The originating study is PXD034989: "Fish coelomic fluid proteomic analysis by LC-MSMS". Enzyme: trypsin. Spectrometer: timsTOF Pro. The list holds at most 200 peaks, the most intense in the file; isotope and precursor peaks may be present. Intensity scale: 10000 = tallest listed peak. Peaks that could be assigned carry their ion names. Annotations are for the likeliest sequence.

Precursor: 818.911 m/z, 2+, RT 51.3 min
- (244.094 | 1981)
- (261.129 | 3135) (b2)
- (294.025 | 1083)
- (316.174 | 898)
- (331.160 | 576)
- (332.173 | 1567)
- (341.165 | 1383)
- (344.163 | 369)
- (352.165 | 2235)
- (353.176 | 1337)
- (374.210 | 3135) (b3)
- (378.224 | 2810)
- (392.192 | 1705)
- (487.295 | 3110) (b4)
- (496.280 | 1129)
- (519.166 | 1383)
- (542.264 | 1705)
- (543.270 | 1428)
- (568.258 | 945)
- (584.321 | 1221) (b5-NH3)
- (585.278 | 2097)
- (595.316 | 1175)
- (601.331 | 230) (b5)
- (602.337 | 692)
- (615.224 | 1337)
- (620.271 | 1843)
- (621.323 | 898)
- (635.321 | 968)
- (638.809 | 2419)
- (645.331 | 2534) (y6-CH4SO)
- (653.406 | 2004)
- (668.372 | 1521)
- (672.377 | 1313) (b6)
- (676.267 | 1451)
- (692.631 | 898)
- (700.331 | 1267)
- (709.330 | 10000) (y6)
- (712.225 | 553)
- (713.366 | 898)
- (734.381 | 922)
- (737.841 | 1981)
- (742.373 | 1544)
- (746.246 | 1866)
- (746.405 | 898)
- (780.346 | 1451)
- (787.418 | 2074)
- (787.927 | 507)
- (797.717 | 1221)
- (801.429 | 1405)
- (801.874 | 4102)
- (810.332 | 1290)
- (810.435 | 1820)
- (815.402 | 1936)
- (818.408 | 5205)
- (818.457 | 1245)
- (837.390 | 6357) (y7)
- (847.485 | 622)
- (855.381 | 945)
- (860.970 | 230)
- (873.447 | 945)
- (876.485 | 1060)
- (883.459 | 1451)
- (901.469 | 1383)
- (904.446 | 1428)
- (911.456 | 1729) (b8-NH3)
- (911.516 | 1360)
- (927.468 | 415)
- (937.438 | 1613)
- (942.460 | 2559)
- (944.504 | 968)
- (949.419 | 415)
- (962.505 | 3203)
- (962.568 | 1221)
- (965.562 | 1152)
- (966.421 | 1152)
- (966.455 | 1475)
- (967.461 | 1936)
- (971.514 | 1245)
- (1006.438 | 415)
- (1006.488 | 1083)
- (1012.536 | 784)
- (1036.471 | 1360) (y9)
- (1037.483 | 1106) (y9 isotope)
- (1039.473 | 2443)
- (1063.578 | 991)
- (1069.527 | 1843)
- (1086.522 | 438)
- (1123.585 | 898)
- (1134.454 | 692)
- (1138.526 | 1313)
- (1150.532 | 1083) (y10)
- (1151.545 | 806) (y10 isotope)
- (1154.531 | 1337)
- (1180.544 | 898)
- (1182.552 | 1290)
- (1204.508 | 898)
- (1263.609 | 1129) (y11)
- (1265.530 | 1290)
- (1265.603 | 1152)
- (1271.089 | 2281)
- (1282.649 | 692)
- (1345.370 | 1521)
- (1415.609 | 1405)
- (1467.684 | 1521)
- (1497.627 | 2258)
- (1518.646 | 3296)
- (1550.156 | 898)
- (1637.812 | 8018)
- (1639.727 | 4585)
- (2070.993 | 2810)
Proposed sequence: IM(+15.99)ILNAQQPNGM(+15.99)FK
Assignment confidence: 0.99
PTMs: oxidation on M2 and oxidation on M12; Elemental formula: C71H117N19O21S2; Monoisotopic mass: 1635.8113 Da; Intensity explained: 21%; Cleavages seen: 7 of 13; Protein: Complement C3-like (LOC116042833, A0A8C9X1I5); Order taken from the database: I1-M2, P9-K14